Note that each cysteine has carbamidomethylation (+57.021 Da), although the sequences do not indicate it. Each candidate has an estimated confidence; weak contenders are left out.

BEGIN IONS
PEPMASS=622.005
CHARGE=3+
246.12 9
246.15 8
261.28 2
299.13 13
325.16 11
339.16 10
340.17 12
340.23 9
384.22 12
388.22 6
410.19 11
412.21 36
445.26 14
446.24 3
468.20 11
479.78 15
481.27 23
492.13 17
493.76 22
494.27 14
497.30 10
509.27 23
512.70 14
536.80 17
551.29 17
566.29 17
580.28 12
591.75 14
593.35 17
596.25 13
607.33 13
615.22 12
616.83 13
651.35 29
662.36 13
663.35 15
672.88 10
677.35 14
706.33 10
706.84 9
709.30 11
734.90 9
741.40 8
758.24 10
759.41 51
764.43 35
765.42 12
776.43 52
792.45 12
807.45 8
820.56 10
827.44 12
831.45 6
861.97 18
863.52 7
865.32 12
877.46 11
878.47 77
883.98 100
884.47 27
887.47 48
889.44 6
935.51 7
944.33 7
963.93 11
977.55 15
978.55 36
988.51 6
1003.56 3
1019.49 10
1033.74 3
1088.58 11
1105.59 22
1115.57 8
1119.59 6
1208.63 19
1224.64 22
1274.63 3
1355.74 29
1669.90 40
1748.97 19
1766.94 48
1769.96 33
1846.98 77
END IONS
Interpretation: PPGSGIIHQVNLEYLAR (prob. 0.99)
Formula: C84H134N24O24
Intensity explained: 42%
Backbone bonds with an ion: 11 of 16
Protein match: Cytoplasmic aconitate hydratase (Aco1, P28271)
Protein positions: 171-187
Species: Mus musculus
Order taken from the database: G3-S4, I7-H8, E13-L15, A16-R17
What each peak is:
- 246.15: y2
- 339.16: b4
- 481.27: a6
- 509.27: b6
- 607.33: b12 2+
- 651.35: y5
- 663.35: b13-NH3 2+
- 734.90: y12 2+
- 741.40: b8-H2O
- 759.41: b8
- 764.43: y6
- 878.47: y7
- 883.98: y16 2+
- 887.47: b9
- 977.55: y8
- 1088.58: y9-NH3
- 1105.59: y9
- 1224.64: y10-H2O
- 1355.74: y11
- 1669.90: y15
- 1766.94: y16

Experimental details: Organism: Mus musculus. The digesting enzyme was trypsin. The instrument in this experiment was timsTOF Pro. Peaks come from MaxQuant's processed lists, in which most multiply charged fragments are given as 1+.